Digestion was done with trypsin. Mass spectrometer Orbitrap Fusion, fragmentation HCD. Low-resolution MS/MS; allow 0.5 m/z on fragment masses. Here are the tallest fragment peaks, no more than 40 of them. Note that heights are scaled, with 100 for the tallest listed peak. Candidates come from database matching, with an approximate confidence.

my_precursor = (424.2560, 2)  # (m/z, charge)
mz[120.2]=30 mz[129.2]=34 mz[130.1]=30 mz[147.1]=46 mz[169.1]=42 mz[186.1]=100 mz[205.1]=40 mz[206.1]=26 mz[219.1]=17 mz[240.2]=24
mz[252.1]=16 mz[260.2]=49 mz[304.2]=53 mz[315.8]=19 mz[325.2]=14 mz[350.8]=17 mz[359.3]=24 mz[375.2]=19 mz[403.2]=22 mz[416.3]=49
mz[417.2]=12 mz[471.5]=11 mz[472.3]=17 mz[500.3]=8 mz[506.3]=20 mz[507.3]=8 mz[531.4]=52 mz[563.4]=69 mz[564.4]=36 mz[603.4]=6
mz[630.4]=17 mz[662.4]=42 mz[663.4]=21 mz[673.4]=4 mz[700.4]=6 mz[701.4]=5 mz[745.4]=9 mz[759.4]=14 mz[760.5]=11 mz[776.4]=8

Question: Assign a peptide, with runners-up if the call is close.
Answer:
1. ANVGFVIK: 99%

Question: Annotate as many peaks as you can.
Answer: 186.1 = b2, 563.4 = y5, 260.2 = y2, 147.1 = y1, 169.1 = b2-NH3, 662.4 = y6, 129.2 = y1-H2O, 120.2 = Imm-F, 359.3 = y3, 663.4 = y6 iso1, 506.3 = y4, 325.2 = b4-NH3, 759.4 = y7-NH3, 507.3 = y4 iso1, 776.4 = y7, 701.4 = b7, 673.4 = a7

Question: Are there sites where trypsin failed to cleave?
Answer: None.

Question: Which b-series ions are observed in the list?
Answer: b2 and b7.